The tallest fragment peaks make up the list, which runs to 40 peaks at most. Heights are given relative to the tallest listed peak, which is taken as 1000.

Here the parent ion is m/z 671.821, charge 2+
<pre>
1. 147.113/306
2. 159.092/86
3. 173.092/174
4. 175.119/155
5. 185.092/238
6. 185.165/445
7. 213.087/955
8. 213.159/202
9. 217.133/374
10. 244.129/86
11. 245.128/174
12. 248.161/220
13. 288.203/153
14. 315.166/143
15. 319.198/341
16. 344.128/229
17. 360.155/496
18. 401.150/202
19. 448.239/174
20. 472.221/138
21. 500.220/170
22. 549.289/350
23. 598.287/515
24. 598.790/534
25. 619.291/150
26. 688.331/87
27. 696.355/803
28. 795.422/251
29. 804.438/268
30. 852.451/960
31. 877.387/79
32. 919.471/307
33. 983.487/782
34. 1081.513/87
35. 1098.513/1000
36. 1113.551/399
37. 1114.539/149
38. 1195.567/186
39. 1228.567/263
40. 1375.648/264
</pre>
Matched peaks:
* 147.113 = y1 +K
* 248.161 = y2 +T
* 319.198 = y3 +A
* 448.239 = y4 +E
* 549.289 = y5 +T
* 696.355 = y6 +F
* 795.422 = y7 +V
* 852.451 = y8 +G
* 983.487 = y9 +M
* 1098.513 = y10 +D
* 1195.567 = y11 +P
* 598.287 = y11^2
* 245.128 = b2 +FP
* 360.155 = b3 +D
* 877.387 = b8-H2O
* 217.133 = a2
* 173.092 = int(AT)
* 185.092 = int(PD-CO)
* 213.087 = int(PD)
* 344.128 = int(PDM)
* 401.150 = int(PDMG)
* 500.220 = int(PDMGV)
* 598.790 = y11^2 13C
Best hit: FPDMGVFTEATK (secure, 99%)
Mods: none
Monoisotopic mass: 1341.6275 Da
Matched intensity: 74%
Backbone bonds with an ion: 11 of 11
Protein: D-alanine--D-alanine ligase (ddl, Q6MQ94)
Organism: Bdellovibrio bacteriovorus
Precursor neutral mass: 1341.627 Da

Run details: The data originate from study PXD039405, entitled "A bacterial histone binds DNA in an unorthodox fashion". Experimental condition: organism: Bdellovibrio bacteriovorus; material: cells; extract: whole cell extract; method: Q Exactive, HCD, 120 min gradient. Proteins were proteolysed with trypsin. Fragmentation: HCD.